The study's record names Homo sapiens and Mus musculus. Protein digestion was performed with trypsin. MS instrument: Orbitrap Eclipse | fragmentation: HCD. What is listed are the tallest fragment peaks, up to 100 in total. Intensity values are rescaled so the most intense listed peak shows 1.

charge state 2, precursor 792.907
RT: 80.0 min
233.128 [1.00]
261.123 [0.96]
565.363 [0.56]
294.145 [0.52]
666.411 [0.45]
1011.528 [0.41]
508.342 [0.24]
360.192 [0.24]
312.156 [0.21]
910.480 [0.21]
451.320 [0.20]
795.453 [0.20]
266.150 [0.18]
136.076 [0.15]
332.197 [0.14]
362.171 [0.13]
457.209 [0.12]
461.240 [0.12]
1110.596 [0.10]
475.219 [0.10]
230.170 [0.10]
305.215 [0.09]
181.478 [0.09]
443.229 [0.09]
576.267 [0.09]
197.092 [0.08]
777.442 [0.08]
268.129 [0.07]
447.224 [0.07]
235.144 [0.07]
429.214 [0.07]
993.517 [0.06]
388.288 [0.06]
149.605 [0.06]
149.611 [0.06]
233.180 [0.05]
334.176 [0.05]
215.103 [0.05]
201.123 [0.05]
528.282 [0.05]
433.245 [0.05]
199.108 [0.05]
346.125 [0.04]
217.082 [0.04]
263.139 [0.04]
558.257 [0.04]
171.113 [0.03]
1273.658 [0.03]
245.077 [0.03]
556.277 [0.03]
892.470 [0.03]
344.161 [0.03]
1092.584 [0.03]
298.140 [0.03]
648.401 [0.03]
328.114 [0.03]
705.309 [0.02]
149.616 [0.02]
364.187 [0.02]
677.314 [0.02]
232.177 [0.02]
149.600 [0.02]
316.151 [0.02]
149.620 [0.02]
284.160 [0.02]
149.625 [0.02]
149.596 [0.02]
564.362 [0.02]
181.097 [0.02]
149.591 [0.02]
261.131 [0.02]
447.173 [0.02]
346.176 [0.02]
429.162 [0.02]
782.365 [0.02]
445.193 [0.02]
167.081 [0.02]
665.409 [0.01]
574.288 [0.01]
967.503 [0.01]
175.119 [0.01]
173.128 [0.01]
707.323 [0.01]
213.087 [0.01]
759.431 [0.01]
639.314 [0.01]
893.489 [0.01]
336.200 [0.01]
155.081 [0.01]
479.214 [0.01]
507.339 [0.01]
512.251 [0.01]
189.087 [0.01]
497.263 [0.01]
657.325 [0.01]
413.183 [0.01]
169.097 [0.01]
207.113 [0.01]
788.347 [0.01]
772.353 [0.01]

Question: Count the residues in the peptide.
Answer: Number of residues: 12.

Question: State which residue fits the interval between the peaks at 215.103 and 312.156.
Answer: The residue matching the gap of 97.053 is proline (P), residue mass 97.053.

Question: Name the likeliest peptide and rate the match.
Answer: [Acetyl]-ATPYVTDETGGK[TMTpro]
Est. probability: 0.99

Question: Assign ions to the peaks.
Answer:
136.076  immonium Y
171.113  internal-TP-CO
173.128  internal-VT-CO
181.097  internal-TP-H2O
189.087  internal-TD-CO
197.092  b2-H2O
199.108  internal-TP
201.123  internal-VT
215.103  b2
217.082  internal-TD
233.128  internal-PY-CO
235.144  internal-YV-CO
245.077  internal-DE
261.123  internal-PY
263.139  internal-YV
284.160  a3
294.145  b3-H2O
298.140  internal-VTD-H2O
305.215  intact tag
312.156  b3
316.151  internal-VTD
328.114  internal-TDE-H2O
344.161  internal-TPY-H2O
346.125  internal-TDE
346.176  internal-YVT-H2O
360.192  internal-PYV
362.171  internal-TPY
364.187  internal-YVT
445.193  internal-VTDE
447.173  internal-TDET
447.224  a4
451.320  y1
457.209  b4-H2O
461.240  internal-TPYV
475.219  b4
479.214  internal-YVTD
497.263  y7-H2O^2+
508.342  y2
556.277  b5-H2O
565.363  y3
574.288  b5
576.267  internal-PYVTD
648.401  y4-H2O
657.325  b6-H2O
666.411  y4
705.309  internal-PYVTDE
772.353  b7-H2O
777.442  y5-H2O
795.453  y5
892.470  y6-H2O
910.480  y6
993.517  y7-H2O
1011.528  y7
1092.584  y8-H2O
1110.596  y8
1273.658  y9

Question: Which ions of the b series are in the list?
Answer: b2, b3, b4 and b5.

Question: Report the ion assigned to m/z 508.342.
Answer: The peak at m/z 508.342 is the ion y2, which here means the last 2 residues (GK), charge 1+.

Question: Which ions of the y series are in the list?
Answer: y1, y2, y3, y4, y5, y6, y7, y8 and y9.

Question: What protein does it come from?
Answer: Isoform 2 of Partner of Y14 and mago (PYM1, Q9BRP8-2, Homo sapiens), residues 2 to 13; number of other genes with the same peptide: 1.